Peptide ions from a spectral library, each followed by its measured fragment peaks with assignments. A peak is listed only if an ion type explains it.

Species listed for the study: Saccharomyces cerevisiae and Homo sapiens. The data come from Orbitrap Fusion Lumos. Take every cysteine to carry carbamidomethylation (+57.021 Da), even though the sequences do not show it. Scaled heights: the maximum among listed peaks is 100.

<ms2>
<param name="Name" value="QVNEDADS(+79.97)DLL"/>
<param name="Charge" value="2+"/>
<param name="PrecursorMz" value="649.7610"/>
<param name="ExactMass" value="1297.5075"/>
<mass_to_charge>132.101 159.076 187.071 200.139 201.122 210.123 211.107 228.133 229.119 244.092 245.185 325.149 359.119 430.157 454.193 471.220 568.237 569.220 586.246 639.273 640.256 657.282 772.309 841.332 956.357 1036.324 1054.331 1069.443</mass_to_charge>
<intensity>59 8 6 19 8 6 15 11 6 14 17 18 14 6 16 14 23 29 21 22 25 25 15 9 100 18 36 13</intensity>
<annotation>"y1" "int(DA-CO)" "int(DA)" "a2" "int(DL-CO)" "b2-H2O" "b2-NH3" "b2" "int(DL)" "int(NE)" "y2" "b3-NH3" "int(NED)" "int(NEDA)" "b4-NH3" "b4" "b5-H2O" "b5-NH3" "b5" "b6-H2O" "b6-NH3" "b6" "b7" "b8-H3PO4" "b9-H3PO4" "b9-H2O" "b9" "b10-H3PO4"</annotation>
</ms2>
Confidence: almost certain

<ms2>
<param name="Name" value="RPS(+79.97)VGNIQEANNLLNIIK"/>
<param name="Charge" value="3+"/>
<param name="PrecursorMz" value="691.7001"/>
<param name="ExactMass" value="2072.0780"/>
<mass_to_charge>200.138 228.133 229.092 242.149 254.160 258.108 260.196 323.181 341.217 342.177 346.149 373.280 402.690 417.731 422.250 454.302 455.260 458.205 466.720 479.267 482.253 487.322 520.225 522.728 531.241 577.247 593.314 600.407 626.354 672.288 680.801 686.023 688.360 706.396 713.489 737.343 776.378 804.373 810.502 827.532 834.455 924.547 932.432 941.574 963.495 995.581 1012.611 1034.539 1044.447 1061.473 1115.478 1123.638 1124.627 1132.508 1141.652 1246.558 1252.684 1269.710 1360.592</mass_to_charge>
<intensity>11 15 4 9 91 18 32 7 15 4 6 10 26 6 16 5 5 6 16 5 10 44 9 9 23 7 29 55 9 8 14 8 6 28 31 22 23 100 6 42 14 18 37 79 11 19 72 4 4 18 4 10 26 9 77 4 16 16 5</intensity>
<annotation>"int(NI-CO)" "int(NI)" "int(NN)" "int(IQ)" "b2" "int(QE)" "y2" "b3-H3PO4" "int(NLL)" "int(NNL)" "b6++" "y3" "b7++" "b8-H3PO4++" "b4-H3PO4" "int(LLNI)" "int(NNLL)" "b8-NH3++" "b8++" "b5-H3PO4" "b9-H3PO4++" "y4" "b4" "b9-NH3++" "b9++" "b5" "b6-H3PO4" "y5" "y11-H2O++" "b12-NH3++" "b12++" "precursor-NH3+++" "b13-H3PO4++" "b7-H3PO4" "y6" "b13++" "a7" "b7" "y7-NH3" "y7" "b8-H3PO4" "y8-NH3" "b8" "y8" "b9-H3PO4" "y9-NH3" "y9" "b10-H3PO4" "b9-NH3" "b9" "b10-NH3" "y10-H2O" "y10-NH3" "b10" "y10" "b11" "y11-NH3" "y11" "b12"</annotation>
</ms2>
Confidence: almost certain

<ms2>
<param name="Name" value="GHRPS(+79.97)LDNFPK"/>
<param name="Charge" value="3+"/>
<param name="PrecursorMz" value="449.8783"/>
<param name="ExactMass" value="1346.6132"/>
<mass_to_charge>120.081 129.102 130.086 147.113 167.093 195.088 226.156 244.166 259.135 351.189 373.190 391.234 417.220 422.179 430.213 430.872 479.201 505.278 528.286 620.301 802.414 859.420 957.398</mass_to_charge>
<intensity>77 47 11 38 18 31 29 100 27 18 17 11 68 17 45 11 24 16 29 13 12 35 22</intensity>
<annotation>"imm(F)" "y1-H2O" "y1-NH3" "y1" "a2" "b2" "y2-H2O" "y2" "b5-H3PO4++" "b3" "b7-H3PO4++" "y3" "precursor-H3PO4+++" "b7++" "b8-H3PO4++" "y10+++" "b8++" "y4" "y9-H3PO4++" "y5" "y7-H3PO4" "b8-H3PO4" "b8"</annotation>
</ms2>
Confidence: almost certain